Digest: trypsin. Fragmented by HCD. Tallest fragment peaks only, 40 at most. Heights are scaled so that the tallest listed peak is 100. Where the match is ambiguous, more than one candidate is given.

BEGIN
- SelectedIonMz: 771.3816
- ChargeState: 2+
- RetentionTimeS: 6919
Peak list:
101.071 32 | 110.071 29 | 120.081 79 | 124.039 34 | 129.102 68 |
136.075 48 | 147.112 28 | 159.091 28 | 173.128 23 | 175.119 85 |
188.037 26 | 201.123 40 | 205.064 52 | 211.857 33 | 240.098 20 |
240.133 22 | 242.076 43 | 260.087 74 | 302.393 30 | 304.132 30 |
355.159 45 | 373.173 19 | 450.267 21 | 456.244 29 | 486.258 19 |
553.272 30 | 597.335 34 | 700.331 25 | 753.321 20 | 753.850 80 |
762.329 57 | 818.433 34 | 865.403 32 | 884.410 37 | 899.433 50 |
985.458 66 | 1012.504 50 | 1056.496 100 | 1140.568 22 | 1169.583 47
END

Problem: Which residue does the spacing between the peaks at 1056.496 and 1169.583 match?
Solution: Here the gap is 113.087, a match for leucine or isoleucine (L/I) with its residue mass of 113.084.

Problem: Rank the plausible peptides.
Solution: DGSLLATGDDFGFVK (confidence 0.99)

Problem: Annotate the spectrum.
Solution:
immonium F 120.081
y(1)-H2O 129.102
y(1) 147.112
b(3)-H2O 242.076
b(3) 260.087
b(4)-H2O 355.159
b(4) 373.173
y(4) 450.267
b(5) 486.258
y(5) 597.335
y(8) 884.410
y(9) 985.458
y(10) 1056.496
y(11) 1169.583

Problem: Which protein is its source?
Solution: Echinoderm microtubule-associated protein-like 6 (Eml6, Q5SQM0, Mus musculus), residues 1204 to 1218 (shared; other genes: 2).

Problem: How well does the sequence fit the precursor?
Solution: Error in ppm: +5.0 (calculated m/z 771.3777).

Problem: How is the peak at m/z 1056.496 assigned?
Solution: Assignment for m/z 1056.496: y(10), i.e. the last 10 residues (ATGDDFGFVK), charge 1+.